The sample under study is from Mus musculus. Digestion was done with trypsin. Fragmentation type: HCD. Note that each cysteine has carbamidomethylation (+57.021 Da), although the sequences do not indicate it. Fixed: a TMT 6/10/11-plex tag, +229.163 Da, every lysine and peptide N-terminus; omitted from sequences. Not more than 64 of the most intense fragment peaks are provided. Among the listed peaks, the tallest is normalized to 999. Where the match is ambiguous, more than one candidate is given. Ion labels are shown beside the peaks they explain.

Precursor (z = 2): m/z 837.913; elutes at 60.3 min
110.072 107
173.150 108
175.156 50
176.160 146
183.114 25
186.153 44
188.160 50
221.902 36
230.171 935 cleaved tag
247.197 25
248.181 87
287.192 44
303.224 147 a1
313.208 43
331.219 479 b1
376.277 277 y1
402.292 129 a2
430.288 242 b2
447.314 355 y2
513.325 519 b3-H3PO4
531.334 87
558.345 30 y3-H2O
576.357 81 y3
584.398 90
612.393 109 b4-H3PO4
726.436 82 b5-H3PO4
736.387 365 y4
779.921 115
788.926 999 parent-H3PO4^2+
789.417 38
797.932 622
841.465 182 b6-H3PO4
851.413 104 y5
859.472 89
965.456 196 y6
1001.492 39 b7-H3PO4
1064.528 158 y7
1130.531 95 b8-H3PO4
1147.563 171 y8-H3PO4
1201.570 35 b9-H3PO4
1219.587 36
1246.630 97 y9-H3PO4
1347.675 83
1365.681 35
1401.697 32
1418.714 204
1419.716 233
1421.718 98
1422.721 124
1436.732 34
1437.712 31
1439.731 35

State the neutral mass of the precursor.
1673.811 Da, where the mass equals 2 times (m/z − 1.00728).

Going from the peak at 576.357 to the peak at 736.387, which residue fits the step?
Gap: 160.030 | Match: cysteine (C) with carbamidomethylation | Residue mass: 160.031

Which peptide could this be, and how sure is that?
TVT(ph)VNDCEAK 99%

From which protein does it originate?
Sodium- and chloride-dependent GABA transporter 3 (Slc6a11, P31650), residues 601 to 610.